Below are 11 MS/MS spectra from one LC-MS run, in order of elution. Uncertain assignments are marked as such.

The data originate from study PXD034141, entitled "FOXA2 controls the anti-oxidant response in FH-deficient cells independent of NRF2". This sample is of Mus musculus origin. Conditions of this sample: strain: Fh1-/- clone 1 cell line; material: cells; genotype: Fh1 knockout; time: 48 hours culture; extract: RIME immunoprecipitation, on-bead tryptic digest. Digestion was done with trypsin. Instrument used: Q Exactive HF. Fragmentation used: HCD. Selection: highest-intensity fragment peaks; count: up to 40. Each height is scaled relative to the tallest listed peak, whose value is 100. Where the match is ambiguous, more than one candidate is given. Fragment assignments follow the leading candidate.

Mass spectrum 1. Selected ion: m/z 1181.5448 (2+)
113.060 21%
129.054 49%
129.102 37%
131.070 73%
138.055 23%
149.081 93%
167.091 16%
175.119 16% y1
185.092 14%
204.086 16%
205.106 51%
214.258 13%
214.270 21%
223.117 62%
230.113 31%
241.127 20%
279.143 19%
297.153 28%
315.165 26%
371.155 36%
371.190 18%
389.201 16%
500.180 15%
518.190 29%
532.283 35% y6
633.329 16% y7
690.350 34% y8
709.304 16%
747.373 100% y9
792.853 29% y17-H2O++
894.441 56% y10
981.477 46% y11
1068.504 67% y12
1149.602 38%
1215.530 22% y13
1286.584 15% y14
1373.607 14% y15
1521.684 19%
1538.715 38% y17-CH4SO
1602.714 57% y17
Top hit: TSYSYRQTSAM(ox)SSFGGTGGGSVR as its M+2 isotope
Probability correct: 99%
Other possibilities: none found
Modified residues: oxidation on M11 | Bond coverage: 12 of 22 | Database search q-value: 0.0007

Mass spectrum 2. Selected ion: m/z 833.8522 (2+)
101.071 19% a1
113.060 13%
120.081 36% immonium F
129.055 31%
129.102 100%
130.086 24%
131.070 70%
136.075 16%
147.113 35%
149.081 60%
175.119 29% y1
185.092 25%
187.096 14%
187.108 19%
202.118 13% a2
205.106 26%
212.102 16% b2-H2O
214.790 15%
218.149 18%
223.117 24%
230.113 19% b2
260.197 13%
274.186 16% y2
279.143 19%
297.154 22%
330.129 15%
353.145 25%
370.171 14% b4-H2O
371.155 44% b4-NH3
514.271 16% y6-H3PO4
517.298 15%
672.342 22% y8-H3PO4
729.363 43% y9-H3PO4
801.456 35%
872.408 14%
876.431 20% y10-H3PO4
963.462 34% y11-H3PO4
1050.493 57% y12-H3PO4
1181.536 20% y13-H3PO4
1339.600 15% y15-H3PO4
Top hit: QTSAMSSFGGTGGGS(ph)VR
Probability correct: 95%
Other possibilities: none found
Modified residues: phosphorylation on S15 | Precursor mass error: +4.8 ppm | Bond coverage: 3 of 16

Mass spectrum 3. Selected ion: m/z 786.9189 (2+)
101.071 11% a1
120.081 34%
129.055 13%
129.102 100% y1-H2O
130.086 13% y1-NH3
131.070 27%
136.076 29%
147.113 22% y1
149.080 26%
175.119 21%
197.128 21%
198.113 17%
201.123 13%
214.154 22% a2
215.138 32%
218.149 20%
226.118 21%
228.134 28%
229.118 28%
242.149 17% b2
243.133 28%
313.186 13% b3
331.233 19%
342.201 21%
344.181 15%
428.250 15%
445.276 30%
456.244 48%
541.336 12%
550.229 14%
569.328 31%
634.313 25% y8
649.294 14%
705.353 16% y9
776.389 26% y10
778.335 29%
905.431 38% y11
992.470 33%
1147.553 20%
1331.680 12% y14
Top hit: QLALK(gg)EAAGAASSGGK
Probability correct: 90%
Other possibilities: none found
Modified residues: a diglycine remnant of ubiquitin on K5 | Precursor mass error: -2.2 ppm | Bond coverage: 7 of 15 | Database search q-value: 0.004

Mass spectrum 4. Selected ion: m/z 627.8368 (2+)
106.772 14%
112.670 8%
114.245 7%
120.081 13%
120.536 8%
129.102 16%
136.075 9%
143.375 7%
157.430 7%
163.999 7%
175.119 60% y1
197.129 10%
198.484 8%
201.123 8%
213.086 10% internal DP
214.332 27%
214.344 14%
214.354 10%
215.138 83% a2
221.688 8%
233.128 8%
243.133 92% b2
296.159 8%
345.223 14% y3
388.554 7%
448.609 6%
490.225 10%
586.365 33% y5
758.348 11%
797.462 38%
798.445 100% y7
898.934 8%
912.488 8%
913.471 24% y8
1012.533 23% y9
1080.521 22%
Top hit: LEVDPN(deam)IQAVR
Probability correct: 95%
Other possibilities: none found
Modified residues: deamidation on N6 | Precursor mass error: -2.0 ppm | Bond coverage: 6 of 10 | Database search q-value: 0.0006

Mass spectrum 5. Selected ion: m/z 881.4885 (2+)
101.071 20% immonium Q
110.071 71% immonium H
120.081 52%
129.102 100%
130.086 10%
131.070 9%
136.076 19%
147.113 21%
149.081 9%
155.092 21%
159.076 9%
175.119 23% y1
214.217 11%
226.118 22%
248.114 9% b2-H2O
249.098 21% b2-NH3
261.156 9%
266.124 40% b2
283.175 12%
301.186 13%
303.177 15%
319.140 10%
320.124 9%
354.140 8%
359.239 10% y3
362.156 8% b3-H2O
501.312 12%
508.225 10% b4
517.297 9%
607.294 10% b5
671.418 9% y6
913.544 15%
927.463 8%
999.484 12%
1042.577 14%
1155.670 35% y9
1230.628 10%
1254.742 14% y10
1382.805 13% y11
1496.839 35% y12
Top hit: HQNQVLEK(gg)QLAALR
Probability correct: 90%
Other possibilities: none found
Modified residues: a diglycine remnant of ubiquitin on K8 | Precursor mass error: -1.2 ppm | Bond coverage: 7 of 13 | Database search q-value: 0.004

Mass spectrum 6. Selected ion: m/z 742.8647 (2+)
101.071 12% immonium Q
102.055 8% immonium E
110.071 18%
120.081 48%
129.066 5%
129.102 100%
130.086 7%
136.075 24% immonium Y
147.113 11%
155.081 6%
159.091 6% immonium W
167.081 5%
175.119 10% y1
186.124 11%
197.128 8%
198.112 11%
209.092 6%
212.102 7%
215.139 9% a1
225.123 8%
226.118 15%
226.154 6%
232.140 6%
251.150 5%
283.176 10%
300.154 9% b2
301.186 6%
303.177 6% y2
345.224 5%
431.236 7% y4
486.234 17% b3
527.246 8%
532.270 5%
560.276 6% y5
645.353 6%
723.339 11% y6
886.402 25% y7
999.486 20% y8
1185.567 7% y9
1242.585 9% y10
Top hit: K(glut)GWLYYEAGQR
Probability correct: 90%
Other possibilities: none found
Modified residues: glutarylation on K1 | Precursor mass error: +3.5 ppm | Bond coverage: 9 of 10 | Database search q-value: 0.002

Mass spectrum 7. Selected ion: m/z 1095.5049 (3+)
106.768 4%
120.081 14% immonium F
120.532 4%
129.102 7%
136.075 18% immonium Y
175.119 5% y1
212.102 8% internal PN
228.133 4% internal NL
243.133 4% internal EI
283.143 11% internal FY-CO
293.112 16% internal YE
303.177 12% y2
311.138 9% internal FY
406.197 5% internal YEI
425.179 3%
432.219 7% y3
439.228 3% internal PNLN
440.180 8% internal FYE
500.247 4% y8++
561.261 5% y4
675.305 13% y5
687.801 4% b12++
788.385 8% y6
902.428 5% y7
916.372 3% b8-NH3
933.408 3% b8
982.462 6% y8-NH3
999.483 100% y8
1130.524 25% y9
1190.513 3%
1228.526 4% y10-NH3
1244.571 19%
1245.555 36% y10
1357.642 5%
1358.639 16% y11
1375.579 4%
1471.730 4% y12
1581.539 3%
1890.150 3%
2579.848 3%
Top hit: ADNNFNKEQQNAFYEILN(deam)MPNLNEEQR
Probability correct: 75%
Other possibilities: none found

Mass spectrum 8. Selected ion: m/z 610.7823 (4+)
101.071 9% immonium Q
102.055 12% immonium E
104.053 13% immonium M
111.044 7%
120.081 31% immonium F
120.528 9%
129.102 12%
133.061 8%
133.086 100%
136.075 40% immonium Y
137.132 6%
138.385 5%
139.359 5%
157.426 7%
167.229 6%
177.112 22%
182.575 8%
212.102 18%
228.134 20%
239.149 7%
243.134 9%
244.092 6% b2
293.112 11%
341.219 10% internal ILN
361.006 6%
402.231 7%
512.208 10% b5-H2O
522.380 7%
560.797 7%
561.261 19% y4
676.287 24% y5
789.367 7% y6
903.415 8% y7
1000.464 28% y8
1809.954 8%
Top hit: DQQSAFYEILNMPNLN(deam)EEQR
Probability correct: 90%
Other possibilities: none found
Modified residues: deamidation on N16 | Precursor mass error: -0.5 ppm | Bond coverage: 6 of 19 | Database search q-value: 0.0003

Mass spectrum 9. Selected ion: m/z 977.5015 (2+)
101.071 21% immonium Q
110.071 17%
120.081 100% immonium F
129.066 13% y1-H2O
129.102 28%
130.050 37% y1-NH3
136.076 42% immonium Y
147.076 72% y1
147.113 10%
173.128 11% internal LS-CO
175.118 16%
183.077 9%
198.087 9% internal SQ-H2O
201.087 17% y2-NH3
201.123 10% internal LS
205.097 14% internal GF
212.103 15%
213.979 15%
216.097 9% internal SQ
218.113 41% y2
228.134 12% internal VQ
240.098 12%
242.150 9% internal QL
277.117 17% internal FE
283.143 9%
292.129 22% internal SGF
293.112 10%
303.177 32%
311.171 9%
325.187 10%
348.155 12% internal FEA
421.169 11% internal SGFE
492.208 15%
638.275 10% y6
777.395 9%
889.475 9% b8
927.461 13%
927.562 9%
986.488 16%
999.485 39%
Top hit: YGVQLSQIQSVISGFEAQ
Probability correct: 60%
Other possibilities: none found

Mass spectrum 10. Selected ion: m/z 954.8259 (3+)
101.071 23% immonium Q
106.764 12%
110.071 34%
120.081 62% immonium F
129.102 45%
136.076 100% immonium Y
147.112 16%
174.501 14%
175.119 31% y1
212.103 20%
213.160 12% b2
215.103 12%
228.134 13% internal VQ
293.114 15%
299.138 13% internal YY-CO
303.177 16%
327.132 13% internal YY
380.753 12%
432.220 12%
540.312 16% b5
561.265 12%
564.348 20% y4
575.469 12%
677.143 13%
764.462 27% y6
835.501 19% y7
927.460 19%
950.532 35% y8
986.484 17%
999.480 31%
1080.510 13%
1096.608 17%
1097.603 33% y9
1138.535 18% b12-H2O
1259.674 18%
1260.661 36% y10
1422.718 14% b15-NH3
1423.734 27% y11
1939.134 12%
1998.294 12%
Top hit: LVQQAGSQADASVALYYFN(deam)ASLYLLR
Probability correct: 90%
Other possibilities: none found
Modified residues: deamidation on N19 | Precursor mass error: -1.4 ppm | Bond coverage: 10 of 25 | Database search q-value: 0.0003

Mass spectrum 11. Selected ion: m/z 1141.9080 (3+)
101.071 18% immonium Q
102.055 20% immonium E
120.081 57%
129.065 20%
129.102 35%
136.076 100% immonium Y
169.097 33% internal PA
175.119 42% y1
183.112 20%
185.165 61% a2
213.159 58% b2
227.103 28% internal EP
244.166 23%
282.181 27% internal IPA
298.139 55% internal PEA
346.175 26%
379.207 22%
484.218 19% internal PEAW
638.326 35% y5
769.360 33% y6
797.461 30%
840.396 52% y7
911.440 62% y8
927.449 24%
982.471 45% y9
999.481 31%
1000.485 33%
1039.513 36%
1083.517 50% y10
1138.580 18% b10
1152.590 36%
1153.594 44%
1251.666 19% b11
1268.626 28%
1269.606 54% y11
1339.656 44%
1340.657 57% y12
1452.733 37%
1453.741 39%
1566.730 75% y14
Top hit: VIPALSNWEQILYVTEPEAWTAAAMYQATR as its M+1 isotope
Probability correct: 90%
Other possibilities: none found
Modified residues: none | Bond coverage: 13 of 29 | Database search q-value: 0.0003